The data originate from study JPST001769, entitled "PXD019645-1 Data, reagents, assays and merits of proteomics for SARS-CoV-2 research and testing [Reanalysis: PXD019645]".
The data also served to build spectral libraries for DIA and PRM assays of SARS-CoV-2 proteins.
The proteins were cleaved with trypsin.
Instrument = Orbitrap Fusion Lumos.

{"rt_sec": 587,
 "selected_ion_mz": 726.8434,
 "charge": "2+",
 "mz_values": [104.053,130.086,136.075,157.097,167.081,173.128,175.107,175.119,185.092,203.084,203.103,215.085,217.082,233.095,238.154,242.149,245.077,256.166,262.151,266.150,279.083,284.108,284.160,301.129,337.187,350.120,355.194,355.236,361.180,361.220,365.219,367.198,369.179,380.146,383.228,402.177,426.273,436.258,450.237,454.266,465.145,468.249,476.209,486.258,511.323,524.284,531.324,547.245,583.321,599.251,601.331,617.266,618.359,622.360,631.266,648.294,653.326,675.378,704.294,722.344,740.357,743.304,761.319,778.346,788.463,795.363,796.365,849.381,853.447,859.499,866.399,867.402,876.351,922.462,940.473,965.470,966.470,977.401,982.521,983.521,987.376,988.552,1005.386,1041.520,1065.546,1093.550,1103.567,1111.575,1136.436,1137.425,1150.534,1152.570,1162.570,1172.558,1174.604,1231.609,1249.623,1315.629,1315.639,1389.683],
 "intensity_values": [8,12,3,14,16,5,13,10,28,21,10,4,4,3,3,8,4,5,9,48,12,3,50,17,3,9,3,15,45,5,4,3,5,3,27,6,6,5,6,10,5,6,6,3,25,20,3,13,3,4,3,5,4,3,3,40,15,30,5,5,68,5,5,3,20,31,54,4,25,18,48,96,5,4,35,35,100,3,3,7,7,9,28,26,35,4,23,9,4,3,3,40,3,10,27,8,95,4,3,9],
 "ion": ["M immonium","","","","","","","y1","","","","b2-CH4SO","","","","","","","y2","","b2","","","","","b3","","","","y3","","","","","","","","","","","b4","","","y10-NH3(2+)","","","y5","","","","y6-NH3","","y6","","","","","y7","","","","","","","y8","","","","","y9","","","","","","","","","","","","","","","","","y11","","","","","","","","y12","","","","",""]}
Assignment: MM[Oxidation]ADEALGSGLVSR, toss-up; else M[Oxidation]MADEALGSGLVSR, toss-up
The fragments leave the site open.